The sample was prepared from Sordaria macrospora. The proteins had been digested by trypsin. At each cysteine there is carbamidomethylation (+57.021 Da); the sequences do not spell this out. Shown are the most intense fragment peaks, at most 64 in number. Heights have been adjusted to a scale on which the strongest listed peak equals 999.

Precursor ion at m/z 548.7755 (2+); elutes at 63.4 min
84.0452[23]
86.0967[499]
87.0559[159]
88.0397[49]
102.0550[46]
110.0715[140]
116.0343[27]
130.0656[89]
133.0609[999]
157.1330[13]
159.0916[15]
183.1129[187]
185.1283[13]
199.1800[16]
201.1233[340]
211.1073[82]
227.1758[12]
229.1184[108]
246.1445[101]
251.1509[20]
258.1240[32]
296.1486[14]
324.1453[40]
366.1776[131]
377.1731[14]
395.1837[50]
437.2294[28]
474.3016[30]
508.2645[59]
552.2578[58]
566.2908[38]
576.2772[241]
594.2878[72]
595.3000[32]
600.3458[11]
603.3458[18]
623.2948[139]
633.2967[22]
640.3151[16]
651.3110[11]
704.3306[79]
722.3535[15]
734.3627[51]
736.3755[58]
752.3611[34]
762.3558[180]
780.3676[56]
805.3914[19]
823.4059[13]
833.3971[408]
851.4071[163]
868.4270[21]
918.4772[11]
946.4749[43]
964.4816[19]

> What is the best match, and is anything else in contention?
EVDLHWALN, probability 0.99

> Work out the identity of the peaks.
{"133.0609": "y1", "86.0967": "Imm-L/I", "833.3971": "b7-18", "201.1233": "a2", "576.2772": "b5-18", "762.3558": "b6-18", "851.4071": "b7", "87.0559": "Imm-N", "110.0715": "Imm-H", "623.2948": "y5-17", "366.1776": "internal DLH", "229.1184": "b2", "246.1445": "y2", "211.1073": "b2-18", "594.2878": "b5", "508.2645": "internal LHWA", "552.2578": "internal DLHW", "736.3755": "y6-17", "780.3676": "b6", "395.1837": "internal HWA", "88.0397": "Imm-D", "102.0550": "a1", "946.4749": "b8-18", "324.1453": "internal HW", "566.2908": "a5", "258.1240": "internal WA", "437.2294": "internal LHW", "116.0343": "y1-17", "84.0452": "Imm-E-18", "868.4270": "y7", "251.1509": "internal LH", "964.4816": "b8", "640.3151": "y5", "159.0916": "Imm-W", "296.1486": "internal HW-28", "185.1283": "internal AL", "823.4059": "a7", "157.1330": "internal AL-28"}